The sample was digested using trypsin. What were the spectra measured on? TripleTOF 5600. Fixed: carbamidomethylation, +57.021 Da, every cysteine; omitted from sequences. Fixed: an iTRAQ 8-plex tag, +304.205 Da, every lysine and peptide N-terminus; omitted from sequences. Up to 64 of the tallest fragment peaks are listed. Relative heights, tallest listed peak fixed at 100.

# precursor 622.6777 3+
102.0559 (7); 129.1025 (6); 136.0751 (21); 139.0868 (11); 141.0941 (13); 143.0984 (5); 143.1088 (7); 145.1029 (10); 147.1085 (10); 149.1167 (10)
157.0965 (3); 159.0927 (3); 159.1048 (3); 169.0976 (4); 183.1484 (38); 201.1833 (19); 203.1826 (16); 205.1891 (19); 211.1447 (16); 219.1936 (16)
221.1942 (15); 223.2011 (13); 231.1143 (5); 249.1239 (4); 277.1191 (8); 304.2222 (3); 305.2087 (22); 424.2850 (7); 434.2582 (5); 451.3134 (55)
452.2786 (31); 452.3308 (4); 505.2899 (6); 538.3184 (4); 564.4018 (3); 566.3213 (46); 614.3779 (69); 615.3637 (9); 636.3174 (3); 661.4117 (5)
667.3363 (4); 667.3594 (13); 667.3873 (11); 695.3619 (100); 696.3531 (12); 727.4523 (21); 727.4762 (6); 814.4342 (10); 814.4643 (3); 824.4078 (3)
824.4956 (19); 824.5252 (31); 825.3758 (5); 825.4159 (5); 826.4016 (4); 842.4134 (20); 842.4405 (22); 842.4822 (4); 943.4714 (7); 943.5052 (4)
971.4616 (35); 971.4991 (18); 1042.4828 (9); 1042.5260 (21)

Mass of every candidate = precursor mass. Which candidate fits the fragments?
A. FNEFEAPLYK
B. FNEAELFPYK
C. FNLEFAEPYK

A, which is FNEFEAPLYK. b and y ions matched: 10 for A, 5 for B and 4 for C.

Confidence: 99%
Interpreted peaks:
mz,ion
451.3134,y1
614.3779,y2
727.4762,y3
824.5252,y4
452.2786,b1
566.3213,b2
695.3619,b3
842.4405,b4
971.4616,b5
1042.5260,b6
824.4078,b4-H2O
825.4159,b4-NH3
424.2850,a1
538.3184,a2
667.3594,a3
814.4342,a4
943.4714,a5
169.0976,int. AP
183.1484,int. PL-CO
211.1447,int. PL
249.1239,int. EF-CO
277.1191,int. EF
102.0559,imm(E)
136.0751,imm(Y)
305.2087,tag ion